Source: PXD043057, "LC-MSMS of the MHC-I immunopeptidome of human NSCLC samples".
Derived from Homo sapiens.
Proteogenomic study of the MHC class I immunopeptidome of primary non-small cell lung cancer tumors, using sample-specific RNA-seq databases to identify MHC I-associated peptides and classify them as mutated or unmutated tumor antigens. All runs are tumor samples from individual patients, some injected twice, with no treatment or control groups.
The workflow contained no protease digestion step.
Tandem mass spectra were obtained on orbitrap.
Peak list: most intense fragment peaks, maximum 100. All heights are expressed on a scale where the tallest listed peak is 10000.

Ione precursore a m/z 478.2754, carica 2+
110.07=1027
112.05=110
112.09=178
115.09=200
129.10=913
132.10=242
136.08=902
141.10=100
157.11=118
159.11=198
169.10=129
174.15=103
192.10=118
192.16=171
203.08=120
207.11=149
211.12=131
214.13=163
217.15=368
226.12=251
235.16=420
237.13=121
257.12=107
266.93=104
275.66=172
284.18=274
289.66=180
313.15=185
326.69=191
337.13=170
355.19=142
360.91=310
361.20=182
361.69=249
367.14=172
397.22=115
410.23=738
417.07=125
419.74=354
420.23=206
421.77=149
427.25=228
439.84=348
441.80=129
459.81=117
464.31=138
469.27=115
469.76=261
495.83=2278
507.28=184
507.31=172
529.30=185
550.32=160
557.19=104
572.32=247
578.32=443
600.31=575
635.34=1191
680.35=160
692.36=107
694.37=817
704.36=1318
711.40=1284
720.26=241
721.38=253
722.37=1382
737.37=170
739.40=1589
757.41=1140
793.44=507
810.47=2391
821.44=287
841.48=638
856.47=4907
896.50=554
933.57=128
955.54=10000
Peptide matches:
1. RRNPAGSVV - confident
Formula: C39H70N16O12
Calculated mass: 954.5359 Da
Intensity explained: 44%
Backbone bonds with an ion: 4 of 8
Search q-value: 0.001
Order taken from the database: R1-N3, P4-G6
Peak labels: y2 +VV (217.15); y6 (529.30); b3 +RRN (427.25); b6++ +PAG (326.69); b7 +S (739.40); b8++ +V (419.74); b3-NH3 (410.23); b4-NH3 (507.28); b5-NH3 (578.32); b5-NH3++ (289.66); b6-NH3 (635.34); b7-H2O (721.38); b7-NH3 (722.37); b7-H2O++ (361.20); b7-NH3++ (361.69); b8-NH3 (821.44); a7 (711.40); p-H2O++ (469.27); p-NH3++ (469.76); p (955.54); imm. R-NH3 (112.09)